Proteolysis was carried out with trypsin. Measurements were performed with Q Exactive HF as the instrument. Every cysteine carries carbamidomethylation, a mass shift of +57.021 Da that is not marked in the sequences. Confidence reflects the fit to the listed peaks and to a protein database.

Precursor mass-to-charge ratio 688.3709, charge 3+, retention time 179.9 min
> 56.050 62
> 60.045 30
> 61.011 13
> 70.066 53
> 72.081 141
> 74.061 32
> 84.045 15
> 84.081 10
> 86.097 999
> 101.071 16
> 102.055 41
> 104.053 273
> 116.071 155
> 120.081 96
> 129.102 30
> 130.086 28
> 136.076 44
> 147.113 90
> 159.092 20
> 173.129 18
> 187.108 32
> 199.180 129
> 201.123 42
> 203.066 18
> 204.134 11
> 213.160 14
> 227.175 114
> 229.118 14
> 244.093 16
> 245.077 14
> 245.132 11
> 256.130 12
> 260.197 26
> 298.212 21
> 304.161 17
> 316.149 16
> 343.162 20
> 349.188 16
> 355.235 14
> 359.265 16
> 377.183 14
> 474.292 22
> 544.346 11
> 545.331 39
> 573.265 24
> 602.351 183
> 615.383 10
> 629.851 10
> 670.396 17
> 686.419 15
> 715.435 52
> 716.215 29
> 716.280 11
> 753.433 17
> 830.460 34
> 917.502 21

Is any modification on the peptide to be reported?
Nope.

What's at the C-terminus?
Lysine (K)

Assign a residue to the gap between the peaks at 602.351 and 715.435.
A difference of 113.084 is observed; it matches leucine or isoleucine (L/I), residue mass 113.084.

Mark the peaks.
147.113: y1 +K | 74.061: y1^2 | 260.197: y2 +I | 359.265: y3 +V | 474.292: y4 +D | 545.331: y5 +A | 602.351: y6 +G | 715.435: y7 +L | 830.460: y8 +D | 917.502: y9 +S | 227.175: b2 +IL | 298.212: b3 +A | 355.235: b4 +G | 670.396: b7 +PFA | 129.102: y1-H2O | 130.086: y1-NH3 | 753.433: b8-H2O | 199.180: a2 | 173.129: int LS-CO | 201.123: int LS | 203.066: int SD | 213.160: int VI | 229.118: int DL | 244.093: int GAD | 245.132: int ML | 316.149: int LSD | 343.162: int GADV | 60.045: immonium S | 70.066: immonium P | 72.081: immonium V | 84.081: immonium K-NH3 | 86.097: immonium L/I | 104.053: immonium M | 120.081: immonium F

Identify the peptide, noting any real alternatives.
1. ILAGPFATMMLSDLGADVIK	0.99

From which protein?
L-carnitine dehydratase/bile acid-inducible protein F (CNAG_03829, J9VNQ8), residues 59 to 78.

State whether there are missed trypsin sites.
No site was missed.